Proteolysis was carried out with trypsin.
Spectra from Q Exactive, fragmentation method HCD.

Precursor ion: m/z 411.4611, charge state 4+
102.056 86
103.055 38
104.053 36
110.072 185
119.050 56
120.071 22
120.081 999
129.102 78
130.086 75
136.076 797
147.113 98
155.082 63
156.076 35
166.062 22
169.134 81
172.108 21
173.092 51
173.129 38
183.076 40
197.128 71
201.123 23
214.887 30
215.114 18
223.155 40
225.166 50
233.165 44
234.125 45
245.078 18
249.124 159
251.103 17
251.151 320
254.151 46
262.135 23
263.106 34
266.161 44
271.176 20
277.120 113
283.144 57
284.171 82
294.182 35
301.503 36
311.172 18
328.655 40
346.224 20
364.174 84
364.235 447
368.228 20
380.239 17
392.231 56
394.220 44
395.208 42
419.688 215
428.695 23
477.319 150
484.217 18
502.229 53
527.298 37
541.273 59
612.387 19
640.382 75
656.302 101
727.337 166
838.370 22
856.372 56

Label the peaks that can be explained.
147.11 is y1 | 284.17 is y2 | 541.27 is y4 | 656.30 is y5 | 328.66 is y5^2 | 727.34 is y6 | 364.17 is y6^2 | 428.70 is y7^2 | 502.23 is y8^2 | 251.15 is b2 | 364.24 is b3 | 477.32 is b4 | 640.38 is b5 | 129.10 is y1-H2O | 130.09 is y1-NH3 | 266.16 is y2-H2O | 394.22 is y3-H2O | 395.21 is y3-NH3 | 262.14 is y4-H2O^2 | 838.37 is y7-H2O | 419.69 is y7-H2O^2 | 346.22 is b3-H2O | 223.16 is a2 | 612.39 is a5 | 245.08 is internal DE | 249.12 is internal FE-CO | 277.12 is internal FE | 527.30 is internal HILY | 102.06 is E immonium | 110.07 is H immonium | 120.08 is F immonium | 136.08 is Y immonium

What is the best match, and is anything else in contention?
LHILYFEADEQHK
Confidence in the match: very high, 99%

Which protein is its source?
Protein phosphatase 1 regulatory subunit 21 (PPP1R21, Q5ZL12, Gallus gallus), residues 123 to 135.

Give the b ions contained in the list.
b2, b3, b4 and b5.